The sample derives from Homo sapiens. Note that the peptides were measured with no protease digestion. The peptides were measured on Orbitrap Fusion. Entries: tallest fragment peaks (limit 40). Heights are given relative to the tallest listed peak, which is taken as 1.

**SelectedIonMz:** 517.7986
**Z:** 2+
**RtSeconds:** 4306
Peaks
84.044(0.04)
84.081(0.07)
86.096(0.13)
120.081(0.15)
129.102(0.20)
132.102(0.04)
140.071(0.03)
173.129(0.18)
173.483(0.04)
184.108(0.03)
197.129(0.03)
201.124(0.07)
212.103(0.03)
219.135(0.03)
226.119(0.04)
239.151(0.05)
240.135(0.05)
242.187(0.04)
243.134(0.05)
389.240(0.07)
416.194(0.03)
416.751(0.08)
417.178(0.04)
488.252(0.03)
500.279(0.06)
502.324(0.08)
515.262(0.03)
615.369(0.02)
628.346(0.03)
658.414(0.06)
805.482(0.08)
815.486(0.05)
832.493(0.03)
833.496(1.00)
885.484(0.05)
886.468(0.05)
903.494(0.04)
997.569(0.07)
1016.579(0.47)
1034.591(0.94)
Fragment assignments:
  132.102 y(1)
  389.240 y(3)
  502.324 y(4)
  658.414 y(6)
  805.482 y(7)
  903.494 b(8)
  243.134 y(2)-H2O
  212.103 b(2)-H2O
  416.194 b(4)-H2O
  417.178 b(4)-NH3
  515.262 b(5)-H2O
  628.346 b(6)-H2O
  885.484 b(8)-H2O
  886.468 b(8)-NH3
  1034.591 precursor
  84.044 E-H2O immonium
  84.081 K-NH3 immonium
  86.096 L/I immonium
  120.081 F immonium
Candidate: QTFGVLKEL - 0.99
Explained intensity: 44%
Species: Homo sapiens